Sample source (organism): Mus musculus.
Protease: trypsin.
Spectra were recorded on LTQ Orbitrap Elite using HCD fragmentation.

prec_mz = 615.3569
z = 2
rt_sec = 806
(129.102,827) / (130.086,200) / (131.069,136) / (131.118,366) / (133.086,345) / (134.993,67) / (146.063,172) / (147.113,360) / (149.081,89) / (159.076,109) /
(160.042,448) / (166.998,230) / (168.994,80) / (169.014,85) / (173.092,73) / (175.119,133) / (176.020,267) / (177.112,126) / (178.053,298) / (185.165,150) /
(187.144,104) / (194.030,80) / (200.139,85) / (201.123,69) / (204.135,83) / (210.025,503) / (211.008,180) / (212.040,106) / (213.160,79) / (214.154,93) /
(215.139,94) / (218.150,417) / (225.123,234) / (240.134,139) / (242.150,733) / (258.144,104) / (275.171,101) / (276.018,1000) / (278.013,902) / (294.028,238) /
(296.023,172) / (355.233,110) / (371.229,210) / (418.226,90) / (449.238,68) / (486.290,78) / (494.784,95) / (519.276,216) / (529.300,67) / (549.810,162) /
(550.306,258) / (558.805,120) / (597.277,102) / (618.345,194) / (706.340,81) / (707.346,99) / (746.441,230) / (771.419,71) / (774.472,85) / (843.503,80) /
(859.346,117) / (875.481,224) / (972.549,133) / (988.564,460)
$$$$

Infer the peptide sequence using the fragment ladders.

For precursor m/z 615.3569 and charge 2+: neutral mass 1228.699 Da.

y ladder, read from the C-terminal end, beginning with water plus a proton (19.018):
y1 147.113: +128.095 = K
y2 218.150: +71.037 = A
y4 418.226: +200.076 = possibly A + E (order not shown)
y5 519.276: +101.050 = T
y6 618.345: +99.069 = V
y7 746.441: +128.096 = K
y8 875.481: +129.040 = E
y9 988.564: +113.083 = L/I
The gap from the last y ion to the whole peptide (MH+) is 241.14, which corresponds to possibly L/I + Q (order not shown)

b ladder (N-terminus first), start = proton (1.007):
b2 242.150: +241.143 = possibly L/I + Q (order not shown)
b3 355.233: +113.083 = L/I

Together the steps give [241.143 Da]LEKVT[200.076 Da]AK, with each open stretch written as its mass. Each L may be isoleucine.

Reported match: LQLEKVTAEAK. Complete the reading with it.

241.143: LQ, 241.143 by calculation
200.076: AE, 200.080 by calculation
Peptide mass: 1228.703 Da (calculated).

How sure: 0.99
Fragment matches:
mz,ion
129.102,y1-H2O
130.086,y1-NH3
147.113,y1
200.139,y2-H2O
201.123,y2-NH3
214.154,a2
218.150,y2
225.123,b2-NH3
242.150,b2
355.233,b3
371.229,int LEK
418.226,y4
494.784,y9²⁺
519.276,y5
549.810,y10-H2O²⁺
550.306,y10-NH3²⁺
618.345,y6
746.441,y7
875.481,y8
988.564,y9